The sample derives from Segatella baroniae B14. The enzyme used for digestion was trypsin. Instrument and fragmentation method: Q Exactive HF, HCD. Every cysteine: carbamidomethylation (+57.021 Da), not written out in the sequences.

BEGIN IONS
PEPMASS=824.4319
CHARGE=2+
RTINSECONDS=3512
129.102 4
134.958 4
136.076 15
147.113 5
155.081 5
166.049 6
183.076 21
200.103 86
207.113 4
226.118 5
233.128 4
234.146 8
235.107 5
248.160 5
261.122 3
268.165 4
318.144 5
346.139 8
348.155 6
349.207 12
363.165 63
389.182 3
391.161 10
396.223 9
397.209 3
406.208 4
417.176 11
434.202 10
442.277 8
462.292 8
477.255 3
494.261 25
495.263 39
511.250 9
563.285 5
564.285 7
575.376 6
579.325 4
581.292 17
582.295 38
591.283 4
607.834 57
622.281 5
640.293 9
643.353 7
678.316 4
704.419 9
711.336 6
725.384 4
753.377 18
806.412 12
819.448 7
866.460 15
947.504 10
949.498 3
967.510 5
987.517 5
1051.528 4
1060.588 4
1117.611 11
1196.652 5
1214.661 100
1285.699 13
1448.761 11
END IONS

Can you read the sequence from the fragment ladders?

From precursor m/z 824.4319 and charge 2+, the neutral mass comes to 1646.849 Da.

y series, reading in from the C-terminus, initial value water plus a proton (19.018):
y1 147.113: +128.095 = K
y2 248.160: +101.047 = T
y3 349.207: +101.047 = T
y4 462.292: +113.085 = L/I
y5 575.376: +113.084 = L/I
y6 704.419: +129.043 = E
y7 819.448: +115.029 = D
y8 947.504: +128.056 = Q
y9 1060.588: +113.084 = L/I
y10 1117.611: +57.023 = G
y11 1214.661: +97.050 = P
y12 1285.699: +71.038 = A
y13 1448.761: +163.062 = Y
Taking the last y ion from MH+ leaves 199.10 = perhaps A + Q (order unknown)

The b series is read from the N-terminus and starts from a proton (1.007):
b2 200.103: +199.096 = perhaps A + Q (order unknown)
b3 363.165: +163.062 = Y
b4 434.202: +71.037 = A

From these steps alone: [gap 199.096]YAPGLQDELLTTK. Leu and Ile weigh the same, so both are written L.

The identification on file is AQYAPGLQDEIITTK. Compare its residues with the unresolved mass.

Gap 199.096 -> AQ (199.096)
Peptide mass: 1646.852 Da (calculated).

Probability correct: 99%
Marked peaks: 1214.661 y11, 200.103 b2, 363.165 b3, 607.834 y11²⁺, 183.076 b2-NH3, 136.076 imm(Y), 1285.699 y12, 349.207 y3, 1117.611 y10, 1448.761 y13, 417.176 b4-NH3, 947.504 y8, 434.202 b4, 396.223 internal PGLQ, 704.419 y6, 640.293 internal PGLQDE, 511.250 internal PGLQD, 462.292 y4, 346.139 b3-NH3, 643.353 y12²⁺, 819.448 y7, 575.376 y5, 147.113 y1, 248.160 y2, 155.081 internal PG, 235.107 internal YA, 226.118 internal APG, 1196.652 y11-H2O, 129.102 y1-H2O, 207.113 internal YA-CO, 406.208 a4, 1060.588 y9, 268.165 internal PGL, 389.182 internal YAPG